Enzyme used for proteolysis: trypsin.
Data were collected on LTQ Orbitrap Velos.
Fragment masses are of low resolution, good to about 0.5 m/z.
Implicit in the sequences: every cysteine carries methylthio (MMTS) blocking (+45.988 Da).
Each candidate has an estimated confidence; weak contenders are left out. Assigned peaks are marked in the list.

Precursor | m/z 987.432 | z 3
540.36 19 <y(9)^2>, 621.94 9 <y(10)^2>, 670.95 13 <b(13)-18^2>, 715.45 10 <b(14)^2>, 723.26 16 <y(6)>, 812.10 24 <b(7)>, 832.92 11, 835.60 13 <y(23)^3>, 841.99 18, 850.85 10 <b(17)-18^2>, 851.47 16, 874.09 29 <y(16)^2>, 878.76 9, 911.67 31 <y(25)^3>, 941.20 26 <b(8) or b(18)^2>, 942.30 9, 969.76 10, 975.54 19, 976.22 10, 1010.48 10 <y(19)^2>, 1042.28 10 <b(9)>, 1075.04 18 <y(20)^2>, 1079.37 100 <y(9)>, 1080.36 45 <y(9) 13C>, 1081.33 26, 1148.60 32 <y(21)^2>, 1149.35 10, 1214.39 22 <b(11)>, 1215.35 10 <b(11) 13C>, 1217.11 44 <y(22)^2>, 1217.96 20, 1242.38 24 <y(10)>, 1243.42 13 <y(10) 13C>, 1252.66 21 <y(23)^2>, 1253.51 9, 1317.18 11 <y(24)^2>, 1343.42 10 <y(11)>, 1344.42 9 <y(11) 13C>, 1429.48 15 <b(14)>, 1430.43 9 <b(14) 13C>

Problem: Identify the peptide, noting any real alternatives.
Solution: [Acetyl]-ADVEAHFETGDSGASTTYPMQCSALRK
Probability: 99%
Other contenders: none

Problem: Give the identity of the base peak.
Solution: m/z 1079.37 is assigned as y(9), that is, the last 9 residues (PMQCSALRK), charge 1+.